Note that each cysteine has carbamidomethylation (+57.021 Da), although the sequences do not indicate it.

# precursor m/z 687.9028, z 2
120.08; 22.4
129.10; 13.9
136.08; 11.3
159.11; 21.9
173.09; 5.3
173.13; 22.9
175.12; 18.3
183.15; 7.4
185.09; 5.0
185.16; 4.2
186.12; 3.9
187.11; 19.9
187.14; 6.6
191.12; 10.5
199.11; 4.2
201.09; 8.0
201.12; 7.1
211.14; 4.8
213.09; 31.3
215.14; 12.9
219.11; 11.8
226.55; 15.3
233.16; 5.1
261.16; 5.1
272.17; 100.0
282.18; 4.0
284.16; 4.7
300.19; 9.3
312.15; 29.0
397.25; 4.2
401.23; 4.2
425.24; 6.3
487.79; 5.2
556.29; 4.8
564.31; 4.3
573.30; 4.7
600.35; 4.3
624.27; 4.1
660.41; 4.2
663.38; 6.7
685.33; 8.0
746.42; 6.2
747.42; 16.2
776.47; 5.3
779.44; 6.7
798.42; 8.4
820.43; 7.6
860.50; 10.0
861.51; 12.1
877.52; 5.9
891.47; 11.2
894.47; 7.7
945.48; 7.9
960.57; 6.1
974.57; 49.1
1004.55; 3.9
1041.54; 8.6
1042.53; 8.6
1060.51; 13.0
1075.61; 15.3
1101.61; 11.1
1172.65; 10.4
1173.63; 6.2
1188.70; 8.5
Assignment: SVLTPTLVEIFR
Match confidence: secure
PTMs: none
Share of listed intensity explained: 29%
Bond coverage: 8 of 11
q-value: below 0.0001
Protein's organism: Fervidobacterium pennivorans
Observed mass: 1373.791 Da
Termini: one end was not made by the enzyme
Residues the ladder does not order: S1-V2, E9-F11
Peak labels: Imm-F 120.08, a2 159.11, y1 175.12, b2 187.11, b3-H2O 282.18, b3 300.19, b4 401.23, y8²⁺ 487.79, y4 564.31, y5 663.38, y6 776.47, y7-NH3 860.50, y7 877.52, y8 974.57, y9 1075.61, y10 1188.70

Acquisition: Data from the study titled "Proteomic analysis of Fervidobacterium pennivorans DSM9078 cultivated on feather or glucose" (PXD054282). The material is from Fervidobacterium pennivorans DSM 9078. Conditions of this sample: strain: DSM 9078; genome: CP003260. Protease used: trypsin. Recorded on Orbitrap Exploris 480.